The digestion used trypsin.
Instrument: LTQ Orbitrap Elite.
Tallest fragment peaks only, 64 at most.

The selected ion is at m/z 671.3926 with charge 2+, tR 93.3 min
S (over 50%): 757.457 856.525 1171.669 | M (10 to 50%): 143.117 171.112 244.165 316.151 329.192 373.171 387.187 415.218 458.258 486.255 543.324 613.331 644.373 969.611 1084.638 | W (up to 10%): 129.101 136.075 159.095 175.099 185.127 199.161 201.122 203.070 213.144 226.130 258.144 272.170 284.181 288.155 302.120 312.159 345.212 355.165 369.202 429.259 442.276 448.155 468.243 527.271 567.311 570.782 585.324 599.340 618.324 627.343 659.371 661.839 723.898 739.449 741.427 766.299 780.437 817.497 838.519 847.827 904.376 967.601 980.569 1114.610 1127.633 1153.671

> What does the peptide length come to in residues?
Its length is 13 residues.

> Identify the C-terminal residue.
Arginine [R].

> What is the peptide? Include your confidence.
AVSDIVLTTLGPR
Assignment confidence: very strong

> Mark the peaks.
- 143.117: a2
- 171.112: b2
- 258.144: b3
- 272.170: y2
- 316.151: internal-SDI
- 329.192: y3
- 355.165: b4-H2O
- 373.171: b4
- 415.218: internal-VSDI
- 442.276: y4
- 458.258: a5
- 468.243: b5-H2O
- 486.255: b5
- 543.324: y5
- 567.311: b6-H2O
- 585.324: b6
- 627.343: y6-NH3
- 644.373: y6
- 739.449: y7-H2O
- 757.457: y7
- 838.519: y8-H2O
- 856.525: y8
- 969.611: y9
- 1084.638: y10
- 1171.669: y11

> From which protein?
T-complex protein 1 subunit gamma (POCTA_138.1.T1300141, A0A8S1XR80, Paramecium octaurelia), residues 31 to 43; number of other genes with the same peptide: 7.

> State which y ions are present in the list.
y2, y3, y4, y5, y6, y7, y8, y9, y10 and y11.

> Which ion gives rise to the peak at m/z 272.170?
The signal at m/z 272.170 corresponds to y2, namely the last 2 residues (PR), charge 1+.